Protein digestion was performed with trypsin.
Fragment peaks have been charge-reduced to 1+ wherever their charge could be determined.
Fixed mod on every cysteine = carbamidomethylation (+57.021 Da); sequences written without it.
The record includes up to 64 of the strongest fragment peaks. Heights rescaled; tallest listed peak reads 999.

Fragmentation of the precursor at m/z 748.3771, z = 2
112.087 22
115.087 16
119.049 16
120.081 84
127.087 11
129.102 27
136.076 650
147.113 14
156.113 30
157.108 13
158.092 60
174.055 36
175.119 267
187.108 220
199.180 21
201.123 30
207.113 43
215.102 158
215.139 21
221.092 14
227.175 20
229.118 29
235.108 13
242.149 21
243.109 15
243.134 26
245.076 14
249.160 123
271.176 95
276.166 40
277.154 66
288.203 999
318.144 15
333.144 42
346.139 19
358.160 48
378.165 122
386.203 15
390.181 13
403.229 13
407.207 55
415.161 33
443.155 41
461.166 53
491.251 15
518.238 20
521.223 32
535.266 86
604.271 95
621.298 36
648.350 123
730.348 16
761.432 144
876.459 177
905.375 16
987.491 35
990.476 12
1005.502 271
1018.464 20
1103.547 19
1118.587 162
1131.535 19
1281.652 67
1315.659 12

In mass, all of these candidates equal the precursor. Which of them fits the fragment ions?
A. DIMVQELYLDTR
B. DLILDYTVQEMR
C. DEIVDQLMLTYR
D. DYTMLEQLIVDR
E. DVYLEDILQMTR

Pick E, DVYLEDILQMTR.

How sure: very strong
Ions assigned: {"112.087": "imm R-NH3", "136.076": "imm Y", "157.108": "y1-H2O", "158.092": "y1-NH3", "175.119": "y1", "187.108": "a2", "199.180": "internal IL-CO", "201.123": "internal DI-CO", "215.102": "b2", "215.139": "internal LE-CO", "227.175": "internal IL", "229.118": "internal DI", "242.149": "internal LQ", "243.134": "internal LE", "245.076": "internal ED", "249.160": "internal YL-CO", "276.166": "y2", "277.154": "internal YL", "358.160": "internal LED", "378.165": "b3", "390.181": "y3-NH3", "407.207": "y3", "491.251": "b4", "518.238": "y4-NH3", "521.223": "internal YLED", "535.266": "y4", "648.350": "y5", "761.432": "y6", "876.459": "y7", "987.491": "y8-H2O", "1005.502": "y8", "1118.587": "y9", "1281.652": "y10"}